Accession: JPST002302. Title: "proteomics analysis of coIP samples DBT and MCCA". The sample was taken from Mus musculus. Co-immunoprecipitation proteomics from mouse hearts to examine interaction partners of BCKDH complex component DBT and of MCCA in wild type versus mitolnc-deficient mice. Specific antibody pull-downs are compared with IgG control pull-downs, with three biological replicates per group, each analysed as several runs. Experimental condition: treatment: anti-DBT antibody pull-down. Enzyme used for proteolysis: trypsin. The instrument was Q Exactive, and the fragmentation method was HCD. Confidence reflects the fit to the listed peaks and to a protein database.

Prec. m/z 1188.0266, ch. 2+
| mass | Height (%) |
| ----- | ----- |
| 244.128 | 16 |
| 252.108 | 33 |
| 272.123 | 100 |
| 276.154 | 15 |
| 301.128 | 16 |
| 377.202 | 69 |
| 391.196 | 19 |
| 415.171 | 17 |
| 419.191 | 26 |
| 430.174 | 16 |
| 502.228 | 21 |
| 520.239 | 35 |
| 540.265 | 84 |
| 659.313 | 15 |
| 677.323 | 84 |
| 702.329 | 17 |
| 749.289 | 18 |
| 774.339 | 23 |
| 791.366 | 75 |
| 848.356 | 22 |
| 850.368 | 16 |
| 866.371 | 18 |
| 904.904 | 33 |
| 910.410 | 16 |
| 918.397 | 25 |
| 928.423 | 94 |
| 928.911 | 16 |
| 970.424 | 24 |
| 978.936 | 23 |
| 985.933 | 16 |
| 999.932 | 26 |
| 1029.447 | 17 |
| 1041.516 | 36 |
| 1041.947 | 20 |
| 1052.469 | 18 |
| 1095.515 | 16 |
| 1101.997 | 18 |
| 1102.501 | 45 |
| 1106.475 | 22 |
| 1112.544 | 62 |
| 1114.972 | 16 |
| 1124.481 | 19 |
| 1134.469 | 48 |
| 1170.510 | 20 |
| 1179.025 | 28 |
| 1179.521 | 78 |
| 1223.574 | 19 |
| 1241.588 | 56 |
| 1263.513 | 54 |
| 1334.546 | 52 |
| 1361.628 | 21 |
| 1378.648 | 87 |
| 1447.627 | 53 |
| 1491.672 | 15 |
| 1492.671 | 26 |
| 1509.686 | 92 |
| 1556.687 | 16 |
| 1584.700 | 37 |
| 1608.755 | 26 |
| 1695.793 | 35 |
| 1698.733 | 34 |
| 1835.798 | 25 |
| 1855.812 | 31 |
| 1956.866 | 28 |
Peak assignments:
244.13,a3
252.11,int(HN)
272.12,b3
276.15,y2
301.13,int(HY)
377.20,y3
391.20,a4
415.17,int(NHY)
419.19,b4
502.23,b5-H2O
520.24,b5
540.27,y4
659.31,y5-H2O
677.32,y5
749.29,b7-H2O
774.34,y6-NH3
791.37,y6
848.36,b8-H2O
866.37,b8
910.41,y7-H2O
918.40,b16 2+
928.42,y7
970.42,y16-NH3 2+
978.94,y16 2+
999.93,b17 2+
1041.52,y8
1041.95,b18-NH3 2+
1052.47,y17 2+
1095.52,y9-NH3
1102.00,y18 2+
1102.50,y18 2+ M+1
1106.48,a10
1112.54,y9
1114.97,b19 2+
1134.47,b10
1179.03,precursor-H2O 2+
1179.52,precursor-NH3 2+
1223.57,y10-H2O
1241.59,y10
1263.51,b11
1334.55,b12
1361.63,y11-NH3
1378.65,y11
1447.63,b13
1491.67,y12-H2O
1492.67,y12-NH3
1509.69,y12
1556.69,a14
1584.70,b14
1608.76,y13
1695.79,y14
1698.73,b15
1835.80,b16
1855.81,y15
1956.87,y16
Likeliest peptide: GDVFTC[Carbamidomethyl]SVMHEALHNHYTQ[Deamidated]K
Match confidence: 99%
PTMs: carbamidomethylation on C6 and deamidation on Q19 | Formula: C102H151N29O33S2 | Bond coverage: 18 of 19 | Precursor neutral mass: 2374.039 Da | Residues whose order the peaks leave open: G1-D2